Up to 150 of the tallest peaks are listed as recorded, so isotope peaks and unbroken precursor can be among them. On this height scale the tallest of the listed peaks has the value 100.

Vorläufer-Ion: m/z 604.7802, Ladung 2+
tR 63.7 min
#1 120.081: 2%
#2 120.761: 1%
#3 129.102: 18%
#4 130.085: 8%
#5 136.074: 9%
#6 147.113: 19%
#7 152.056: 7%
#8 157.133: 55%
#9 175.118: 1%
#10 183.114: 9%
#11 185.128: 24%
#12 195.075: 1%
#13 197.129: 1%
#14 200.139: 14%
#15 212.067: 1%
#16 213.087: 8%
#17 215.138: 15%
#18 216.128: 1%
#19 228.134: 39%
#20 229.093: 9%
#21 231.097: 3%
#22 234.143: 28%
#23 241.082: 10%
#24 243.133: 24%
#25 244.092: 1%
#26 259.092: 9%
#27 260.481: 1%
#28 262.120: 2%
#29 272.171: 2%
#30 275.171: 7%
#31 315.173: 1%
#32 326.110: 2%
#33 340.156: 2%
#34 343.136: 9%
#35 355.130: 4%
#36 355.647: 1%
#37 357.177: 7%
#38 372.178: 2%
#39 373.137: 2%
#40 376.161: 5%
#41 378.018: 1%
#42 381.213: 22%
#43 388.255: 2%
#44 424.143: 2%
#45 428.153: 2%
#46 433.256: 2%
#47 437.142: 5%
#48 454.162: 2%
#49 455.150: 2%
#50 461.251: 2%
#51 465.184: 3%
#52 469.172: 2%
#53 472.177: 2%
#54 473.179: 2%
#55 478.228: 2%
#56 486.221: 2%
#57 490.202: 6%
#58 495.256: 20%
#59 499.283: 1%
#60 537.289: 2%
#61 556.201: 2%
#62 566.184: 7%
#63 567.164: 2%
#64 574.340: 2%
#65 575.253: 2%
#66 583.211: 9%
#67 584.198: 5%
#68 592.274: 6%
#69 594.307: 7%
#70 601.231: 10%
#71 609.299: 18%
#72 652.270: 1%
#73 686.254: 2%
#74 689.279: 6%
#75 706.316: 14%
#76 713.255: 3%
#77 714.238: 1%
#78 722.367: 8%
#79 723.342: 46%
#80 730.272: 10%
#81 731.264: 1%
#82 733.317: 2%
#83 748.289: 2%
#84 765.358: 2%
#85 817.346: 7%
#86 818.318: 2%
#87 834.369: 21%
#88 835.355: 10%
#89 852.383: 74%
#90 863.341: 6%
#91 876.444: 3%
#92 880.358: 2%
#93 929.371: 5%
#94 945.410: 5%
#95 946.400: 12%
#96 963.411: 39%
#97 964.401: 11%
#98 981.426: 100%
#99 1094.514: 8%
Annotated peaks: 147.113 y1+ +K, 234.143 y2+ +S, 381.213 y3+ +F, 495.256 y4+ +N, 609.299 y5+ +N, 723.342 y6+ +N, 852.383 y7+ +E, 981.426 y8+ +E, 1094.514 y9+ +I, 228.134 b2+ +[Carbamyl]-AI, 357.177 b3+ +E, 486.221 b4+ +E, 129.102 y1-H2O+, 130.085 y1-NH3+, 478.228 y4-NH3+, 592.274 y5-NH3+, 706.316 y6-NH3+, 834.369 y7-H2O+, 835.355 y7-NH3+, 963.411 y8-H2O+, 964.401 y8-NH3+, 200.139 a2+, 215.138 int(IE-CO), 229.093 int(NN), 231.097 int(EE-CO), 241.082 int(EE-H2O), 243.133 int(IE), 244.092 int(EN), 259.092 int(EE), 262.120 int(NF), 343.136 int(NNN), 372.178 int(IEE), 373.137 int(EEN), 376.161 int(NNF), 472.177 int(ENNN), 490.202 int(NNNF), 120.081 imm F
Possible identities: {"[Carbamyl]-AIEENNNFSK": 0.80, "something unlisted": 0.20}

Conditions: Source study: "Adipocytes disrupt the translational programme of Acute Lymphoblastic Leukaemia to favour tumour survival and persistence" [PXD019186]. In terms of species, the sample is from Homo sapiens. Sample details: strain: Nalm-6; material: leukaemia cells isolated from co-culture; health: acute lymphoblastic leukaemia; medium: RPMI 1640 with 10% FBS; extract: phosphopeptides (TiO2 enrichment). Digestion protease: trypsin. Instrument: Q Exactive.